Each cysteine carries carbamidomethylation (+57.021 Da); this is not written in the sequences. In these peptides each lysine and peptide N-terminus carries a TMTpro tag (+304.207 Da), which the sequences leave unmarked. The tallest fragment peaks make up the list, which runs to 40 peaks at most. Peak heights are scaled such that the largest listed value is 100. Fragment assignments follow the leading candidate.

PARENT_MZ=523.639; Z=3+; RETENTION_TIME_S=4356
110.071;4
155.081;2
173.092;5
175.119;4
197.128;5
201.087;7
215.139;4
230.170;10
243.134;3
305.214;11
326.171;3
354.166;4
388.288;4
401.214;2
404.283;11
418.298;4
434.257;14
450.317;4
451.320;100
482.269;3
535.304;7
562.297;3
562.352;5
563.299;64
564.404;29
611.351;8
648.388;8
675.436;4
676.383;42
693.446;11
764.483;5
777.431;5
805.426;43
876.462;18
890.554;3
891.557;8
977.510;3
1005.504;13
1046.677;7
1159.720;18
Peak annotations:
451.32  y1
563.30  b2
805.43  b4
676.38  b3
564.40  y2
876.46  b5
434.26  b1
1005.50  b6
693.45  y3
305.21  cleaved tag
648.39  a3
201.09  internal EA
535.30  a2
764.48  y4
777.43  a4
173.09  internal EA-CO
215.14  internal EI-CO
675.44  y3-H2O
243.13  internal EI
977.51  a6
Candidate: EEIEAEIK
Confidence: 99%
Molecular formula: C57[13C]14H119N11[15N]4O23 | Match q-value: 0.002 | Source protein: 26S proteasome non-ATPase regulatory subunit 9 (Psmd9, Q9CR00) | Protein positions: 31-38 | Organism: Mus musculus | Measured neutral mass: 1567.895 Da

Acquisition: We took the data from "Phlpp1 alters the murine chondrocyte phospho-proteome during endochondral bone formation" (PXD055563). The sample derives from Mus musculus. Experimental condition: material: chondrocytes; extract: total protein (unenriched); fraction: 01. The proteins were cleaved with trypsin. Data were collected on Orbitrap Fusion Lumos.